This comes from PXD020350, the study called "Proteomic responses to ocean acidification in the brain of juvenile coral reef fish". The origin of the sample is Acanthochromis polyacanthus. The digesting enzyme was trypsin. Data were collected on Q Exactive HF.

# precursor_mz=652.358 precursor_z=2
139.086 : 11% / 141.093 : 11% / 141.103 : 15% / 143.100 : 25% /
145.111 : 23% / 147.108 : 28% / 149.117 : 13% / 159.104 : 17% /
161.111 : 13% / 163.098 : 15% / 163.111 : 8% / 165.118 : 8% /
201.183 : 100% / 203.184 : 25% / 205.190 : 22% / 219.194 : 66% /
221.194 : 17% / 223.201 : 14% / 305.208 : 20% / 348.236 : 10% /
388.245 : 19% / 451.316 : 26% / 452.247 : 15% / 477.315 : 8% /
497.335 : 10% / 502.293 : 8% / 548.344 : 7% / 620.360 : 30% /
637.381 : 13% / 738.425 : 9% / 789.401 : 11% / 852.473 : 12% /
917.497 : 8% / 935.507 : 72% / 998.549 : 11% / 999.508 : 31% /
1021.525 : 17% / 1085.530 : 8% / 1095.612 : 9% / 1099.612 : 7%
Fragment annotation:
620.36: y_3-NH3
451.32: y_1
452.25: b_1
637.38: y_3
852.47: y_6
789.40: b_6-CH4SO
Peptide: (itraq8)-M(ox)SAGGEK(itraq8) [90%]
Mods: an iTRAQ 8-plex tag on the N-terminus, oxidation on M1 and an iTRAQ 8-plex tag on K7 | Molecular formula: C40[13C]14H94N14[15N]2O18S | Calculated mass: 1302.7063 Da | Bond coverage: 3 of 6 | Protein: Crystallin, beta B1, like 2 (A0A3Q1EI29) | Residues: 1-7 | Taxon: Acanthochromis polyacanthus | Order not shown by the fragments: S2-G4, G5-E6